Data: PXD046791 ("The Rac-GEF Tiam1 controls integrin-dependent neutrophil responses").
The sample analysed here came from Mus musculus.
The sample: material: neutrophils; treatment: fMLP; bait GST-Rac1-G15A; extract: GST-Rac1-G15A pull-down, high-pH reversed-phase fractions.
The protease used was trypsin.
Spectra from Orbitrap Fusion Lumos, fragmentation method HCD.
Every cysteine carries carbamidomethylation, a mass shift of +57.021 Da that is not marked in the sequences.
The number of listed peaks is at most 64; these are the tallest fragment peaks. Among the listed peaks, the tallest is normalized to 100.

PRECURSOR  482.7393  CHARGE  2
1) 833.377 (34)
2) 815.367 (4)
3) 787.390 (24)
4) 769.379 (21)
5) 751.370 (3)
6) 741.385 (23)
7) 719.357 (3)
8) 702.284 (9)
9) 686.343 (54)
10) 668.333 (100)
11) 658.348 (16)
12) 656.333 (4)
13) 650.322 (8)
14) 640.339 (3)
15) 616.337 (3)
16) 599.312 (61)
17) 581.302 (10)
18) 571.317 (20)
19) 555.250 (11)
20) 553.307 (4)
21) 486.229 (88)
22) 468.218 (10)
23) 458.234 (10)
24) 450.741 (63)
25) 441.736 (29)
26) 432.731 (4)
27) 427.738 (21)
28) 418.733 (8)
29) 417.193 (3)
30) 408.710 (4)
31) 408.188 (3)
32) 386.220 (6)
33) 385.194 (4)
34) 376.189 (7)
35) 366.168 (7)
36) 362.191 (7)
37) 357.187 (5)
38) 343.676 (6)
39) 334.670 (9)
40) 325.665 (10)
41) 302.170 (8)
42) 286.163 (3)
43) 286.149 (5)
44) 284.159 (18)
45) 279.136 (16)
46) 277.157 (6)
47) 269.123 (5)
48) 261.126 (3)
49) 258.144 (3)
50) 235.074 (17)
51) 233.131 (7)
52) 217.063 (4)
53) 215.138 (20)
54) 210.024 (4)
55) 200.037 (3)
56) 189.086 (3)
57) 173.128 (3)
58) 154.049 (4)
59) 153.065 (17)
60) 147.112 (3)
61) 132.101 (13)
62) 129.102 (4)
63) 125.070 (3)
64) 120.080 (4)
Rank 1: ERAEISM(ox)L
ID confidence: 0.99
Competing matches: none found
Mods: oxidation on M7
Chemical formula: C39H69N11O15S
Mass error: -5.7 ppm
Share of listed intensity explained: 69%
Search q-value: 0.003
From protein: Glutathione S-transferase class-mu 26 kDa isozyme (P08515)
Species: Schistosoma japonicum
Precursor neutral mass: 963.464 Da
Peptide ends: one end was not made by the enzyme
Residues whose order the peaks leave open: E1-R2
Fragment assignments: 132.101 is y1, 279.136 is y2, 366.168 is y3, 286.149 is b2, 357.187 is b3, 486.229 is b4, 599.312 is b5, 686.343 is b6, 343.676 is b6(2+), 833.377 is b7, 417.193 is b7(2+), 215.138 is y2-CH4SO, 261.126 is y2-H2O, 302.170 is y3-CH4SO, 269.123 is b2-NH3, 468.218 is b4-H2O, 581.302 is b5-H2O, 668.333 is b6-H2O, 334.670 is b6-H2O(2+), 769.379 is b7-CH4SO, 815.367 is b7-H2O, 408.188 is b7-H2O(2+), 458.234 is a4, 571.317 is a5, 658.348 is a6, 450.741 is prec-CH4SO(2+), 217.063 is internal SM(ox)-H2O, 235.074 is internal SM(ox)